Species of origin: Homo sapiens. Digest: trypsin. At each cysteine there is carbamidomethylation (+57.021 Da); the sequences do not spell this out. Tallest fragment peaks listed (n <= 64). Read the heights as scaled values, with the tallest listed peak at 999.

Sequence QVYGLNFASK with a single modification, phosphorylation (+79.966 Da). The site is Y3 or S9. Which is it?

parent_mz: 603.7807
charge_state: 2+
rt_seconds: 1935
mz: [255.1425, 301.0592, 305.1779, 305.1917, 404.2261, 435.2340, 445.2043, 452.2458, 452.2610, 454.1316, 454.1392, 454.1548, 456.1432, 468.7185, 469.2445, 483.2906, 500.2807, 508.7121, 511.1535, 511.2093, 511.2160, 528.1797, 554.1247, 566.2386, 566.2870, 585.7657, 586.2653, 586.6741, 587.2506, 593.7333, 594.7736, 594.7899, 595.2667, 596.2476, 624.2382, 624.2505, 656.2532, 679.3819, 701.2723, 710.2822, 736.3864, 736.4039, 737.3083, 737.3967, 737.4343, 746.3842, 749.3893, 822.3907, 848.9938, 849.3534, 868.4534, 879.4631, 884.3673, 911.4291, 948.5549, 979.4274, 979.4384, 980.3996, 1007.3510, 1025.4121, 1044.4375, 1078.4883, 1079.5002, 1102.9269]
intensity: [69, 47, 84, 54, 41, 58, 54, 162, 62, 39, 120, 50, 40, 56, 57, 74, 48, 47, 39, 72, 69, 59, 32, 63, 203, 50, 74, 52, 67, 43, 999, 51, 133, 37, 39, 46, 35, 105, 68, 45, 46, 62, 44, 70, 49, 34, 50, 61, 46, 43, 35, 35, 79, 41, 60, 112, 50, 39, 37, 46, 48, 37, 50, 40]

The modification resides on Y3; written in full, QVY(ph)GLNFASK. Fits Y3, not S9: y4+ at 452.2458, y5+ at 566.2870 and y6+ at 679.3819.

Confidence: 99%
Fragment assignments:
594.7736  parent-H2O++
566.2870  y5+
452.2458  y4+
595.2667  parent-NH3++
454.1392  b3-NH3+
979.4274  y8+
679.3819  y6+
305.1779  y3+
884.3673  b7-H2O+
736.4039  y7+
528.1797  b4+
1079.5002  y9+ iso1
737.3083  b6-H2O+
511.1535  b4-NH3+
624.2382  b5-NH3+
1078.4883  y9+